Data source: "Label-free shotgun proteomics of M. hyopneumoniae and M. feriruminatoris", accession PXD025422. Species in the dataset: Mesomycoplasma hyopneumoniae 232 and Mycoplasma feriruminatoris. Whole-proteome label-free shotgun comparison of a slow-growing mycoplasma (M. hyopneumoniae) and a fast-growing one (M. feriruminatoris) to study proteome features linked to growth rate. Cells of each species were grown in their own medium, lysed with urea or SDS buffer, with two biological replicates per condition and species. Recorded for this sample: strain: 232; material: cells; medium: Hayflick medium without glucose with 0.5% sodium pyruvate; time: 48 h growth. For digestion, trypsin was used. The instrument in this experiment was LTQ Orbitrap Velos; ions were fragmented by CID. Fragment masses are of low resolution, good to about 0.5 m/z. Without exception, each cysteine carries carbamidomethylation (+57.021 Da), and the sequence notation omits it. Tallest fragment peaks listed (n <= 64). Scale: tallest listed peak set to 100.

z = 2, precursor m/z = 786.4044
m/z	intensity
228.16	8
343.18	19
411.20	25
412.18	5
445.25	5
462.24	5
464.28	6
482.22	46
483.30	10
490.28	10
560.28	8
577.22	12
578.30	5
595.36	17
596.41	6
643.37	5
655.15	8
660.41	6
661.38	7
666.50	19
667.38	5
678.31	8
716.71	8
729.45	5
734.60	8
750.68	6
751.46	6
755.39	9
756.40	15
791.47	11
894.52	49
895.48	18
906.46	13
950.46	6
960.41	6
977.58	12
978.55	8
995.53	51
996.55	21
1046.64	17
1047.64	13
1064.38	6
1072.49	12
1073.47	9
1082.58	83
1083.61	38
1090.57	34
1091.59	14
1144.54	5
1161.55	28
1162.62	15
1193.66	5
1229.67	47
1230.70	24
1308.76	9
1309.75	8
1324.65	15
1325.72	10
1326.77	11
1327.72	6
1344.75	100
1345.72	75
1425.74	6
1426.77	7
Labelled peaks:
- 411.20: y3 +YTK
- 482.22: y4 +A
- 595.36: y5 +I
- 666.50: y6 +A
- 894.52: y8 +ID
- 995.53: y9 +T
- 1082.58: y10 +S
- 1229.67: y11 +F
- 1344.75: y12 +D
- 729.45: y13²⁺ +I
- 228.16: b2 +NI
- 343.18: b3 +D
- 490.28: b4 +F
- 577.22: b5 +S
- 678.31: b6 +T
- 791.47: b7 +I
- 906.46: b8 +D
- 1090.57: b10 +AI
- 1161.55: b11 +A
- 1324.65: b12 +Y
- 1425.74: b13 +T
- 464.28: y4-H2O
- 1326.77: y12-H2O
- 560.28: b5-NH3
- 660.41: b6-H2O
- 661.38: b6-NH3
- 960.41: b9-NH3
- 1072.49: b10-H2O
- 1144.54: b11-NH3
- 462.24: a4
- 977.58: y9-H2O or b9
- 412.18: y3 isotope
- 483.30: y4 isotope
- 596.41: y5 isotope
- 667.38: y6 isotope
- 895.48: y8 isotope
- 996.55: y9 isotope
- 1073.47: b10-H2O isotope
- 1083.61: y10 isotope
- 1091.59: b10 isotope
- 1162.62: b11 isotope
- 1230.70: y11 isotope
- 1325.72: b12 isotope
- 1345.72: y12 isotope
Likeliest peptide: NIDFSTIDAIAYTK (0.99)
Modifications: none | Molecular formula: C71H110N16O24 | Calculated monoisotopic mass: 1570.7879 Da | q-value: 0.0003 | Protein match: tRNA N6-adenosine threonylcarbamoyltransferase (tsaD, Q5ZZQ1) | Location: 65-78 | Protein's organism: Mesomycoplasma hyopneumoniae | Precursor neutral mass: 1570.794 Da